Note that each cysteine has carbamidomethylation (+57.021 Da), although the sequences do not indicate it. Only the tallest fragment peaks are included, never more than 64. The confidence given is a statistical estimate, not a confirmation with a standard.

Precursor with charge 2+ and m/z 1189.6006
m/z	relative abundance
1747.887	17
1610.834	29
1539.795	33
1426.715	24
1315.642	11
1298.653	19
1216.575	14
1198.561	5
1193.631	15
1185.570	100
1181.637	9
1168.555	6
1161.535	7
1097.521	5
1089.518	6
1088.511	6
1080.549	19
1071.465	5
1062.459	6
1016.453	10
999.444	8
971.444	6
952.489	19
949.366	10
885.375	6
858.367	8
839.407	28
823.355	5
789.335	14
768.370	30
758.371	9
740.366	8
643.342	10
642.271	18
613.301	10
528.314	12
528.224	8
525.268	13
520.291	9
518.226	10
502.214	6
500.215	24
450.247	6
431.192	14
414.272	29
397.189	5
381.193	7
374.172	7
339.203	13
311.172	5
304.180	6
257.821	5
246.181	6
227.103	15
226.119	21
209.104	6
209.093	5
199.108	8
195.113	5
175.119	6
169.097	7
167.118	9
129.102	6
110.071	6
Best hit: [Delta:H(2)C(2)]-EAFGSIHALQIPSYFGNPTFR (90%)
Precursor error: +0.5 ppm; Share of listed intensity explained: 60%; Bonds covered: 13 of 20; Observed mass: 2377.187 Da; Residues whose order the peaks leave open: E1-A2, S13-N17, P18-F20
Assignments: 175.119: y_1+, 520.291: y_4+, 1088.511: y_9+, 1185.570: y_10+, 1298.653: y_11+, 1426.715: y_12+, 1539.795: y_13+, 1610.834: y_14+, 1747.887: y_15+, 227.103: b_2+, 374.172: b_3+, 431.192: b_4+, 518.226: b_5+, 768.370: b_7+, 839.407: b_8+, 952.489: b_9+, 1080.549: b_10+, 1193.631: b_11+, 209.093: b_2-H2O+, 500.215: b_5-H2O+, 613.301: b_6-H2O+, 199.108: a_2+, 209.104: internal HA, 339.203: internal QIP, 450.247: internal HALQ, 110.071: H immonium, 1089.518: y_9+ isotope

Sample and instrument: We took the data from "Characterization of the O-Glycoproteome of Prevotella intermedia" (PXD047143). Sample from Prevotella intermedia ATCC 25611 = DSM 20706. Sample details: strain: ATCC 25611. Proteins were digested with trypsin. Mass spectrometer used: Orbitrap Fusion Lumos.